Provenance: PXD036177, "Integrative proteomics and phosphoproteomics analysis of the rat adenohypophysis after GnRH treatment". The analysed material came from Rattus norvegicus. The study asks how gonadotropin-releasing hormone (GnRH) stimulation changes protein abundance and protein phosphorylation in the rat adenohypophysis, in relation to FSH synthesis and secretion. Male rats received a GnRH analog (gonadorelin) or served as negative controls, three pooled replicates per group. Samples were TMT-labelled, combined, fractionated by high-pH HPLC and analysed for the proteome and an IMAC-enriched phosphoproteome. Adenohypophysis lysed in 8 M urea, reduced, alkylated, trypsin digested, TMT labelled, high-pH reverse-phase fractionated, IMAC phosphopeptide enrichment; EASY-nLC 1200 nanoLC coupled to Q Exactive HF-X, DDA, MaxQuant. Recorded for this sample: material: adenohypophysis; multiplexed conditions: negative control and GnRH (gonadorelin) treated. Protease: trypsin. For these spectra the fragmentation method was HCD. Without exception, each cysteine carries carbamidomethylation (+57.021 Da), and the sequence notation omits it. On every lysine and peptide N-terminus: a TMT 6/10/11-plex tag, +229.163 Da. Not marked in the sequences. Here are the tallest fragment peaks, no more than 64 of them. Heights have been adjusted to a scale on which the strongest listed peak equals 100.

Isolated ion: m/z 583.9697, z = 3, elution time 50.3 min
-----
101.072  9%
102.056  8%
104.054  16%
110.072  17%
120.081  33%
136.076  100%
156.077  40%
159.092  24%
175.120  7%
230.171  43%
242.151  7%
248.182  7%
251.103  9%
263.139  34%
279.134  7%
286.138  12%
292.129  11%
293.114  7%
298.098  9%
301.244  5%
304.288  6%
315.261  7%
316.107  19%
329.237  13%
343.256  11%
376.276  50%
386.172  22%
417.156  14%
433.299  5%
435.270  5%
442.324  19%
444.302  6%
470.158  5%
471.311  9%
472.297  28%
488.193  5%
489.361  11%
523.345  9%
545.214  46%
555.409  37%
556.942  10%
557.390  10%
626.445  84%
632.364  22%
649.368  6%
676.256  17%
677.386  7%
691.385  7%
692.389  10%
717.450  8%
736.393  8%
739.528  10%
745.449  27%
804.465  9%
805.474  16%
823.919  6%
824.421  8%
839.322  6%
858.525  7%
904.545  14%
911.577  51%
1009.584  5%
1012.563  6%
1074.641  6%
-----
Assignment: VILALGDYMGATCH 99%
Formula: C74[13C]4H125N18[15N]O22S2 | Calculated mass: 1748.8793 Da | Error: +4.6 ppm | Share of listed intensity explained: 53% | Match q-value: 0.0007 | From protein: Eukaryotic initiation factor 4A-II (Eif4a2, Q5RKI1) | Residues: 120-133 | Organism: Rattus norvegicus | Neutral mass: 1748.887 Da | Termini: one end was not made by the enzyme
Fragment annotation:
156.08 → y1+
316.11 → y2+
417.16 → y3+
488.19 → y4+
545.21 → y5+
676.26 → y6+
839.32 → y7+
329.24 → b1+
442.32 → b2+
555.41 → b3+
626.45 → b4+
739.53 → b5+
911.58 → b7+
1074.64 → b8+
298.10 → y2-H2O+
301.24 → a1+
242.15 → int ALG
286.14 → int LGD
104.05 → immonium M
110.07 → immonium H
136.08 → immonium Y
230.17 → tag ion